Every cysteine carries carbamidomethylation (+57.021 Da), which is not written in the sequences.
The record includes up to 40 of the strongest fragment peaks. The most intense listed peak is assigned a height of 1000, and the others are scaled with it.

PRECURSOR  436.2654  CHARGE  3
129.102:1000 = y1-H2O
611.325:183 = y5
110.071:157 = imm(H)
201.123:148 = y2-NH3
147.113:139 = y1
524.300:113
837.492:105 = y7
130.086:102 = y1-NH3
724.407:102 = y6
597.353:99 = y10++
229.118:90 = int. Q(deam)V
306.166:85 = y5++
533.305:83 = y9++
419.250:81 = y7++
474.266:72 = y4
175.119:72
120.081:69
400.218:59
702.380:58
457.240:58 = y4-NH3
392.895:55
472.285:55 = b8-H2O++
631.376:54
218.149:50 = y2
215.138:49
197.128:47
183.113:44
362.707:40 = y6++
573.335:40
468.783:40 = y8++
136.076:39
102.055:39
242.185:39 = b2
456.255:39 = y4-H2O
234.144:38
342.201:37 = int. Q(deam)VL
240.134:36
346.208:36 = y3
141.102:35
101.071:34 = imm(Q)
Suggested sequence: LKQ(deam)VLLHQQAK (very strong)
Chemical formula: C59H103N17O16; Calculated monoisotopic mass: 1305.7769 Da; Error: -1.9 ppm

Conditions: Species sampled: Homo sapiens. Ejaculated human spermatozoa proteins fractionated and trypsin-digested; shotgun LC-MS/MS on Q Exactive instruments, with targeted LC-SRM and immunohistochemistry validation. Proteins were cut into peptides with trypsin. The fragmentation method was HCD.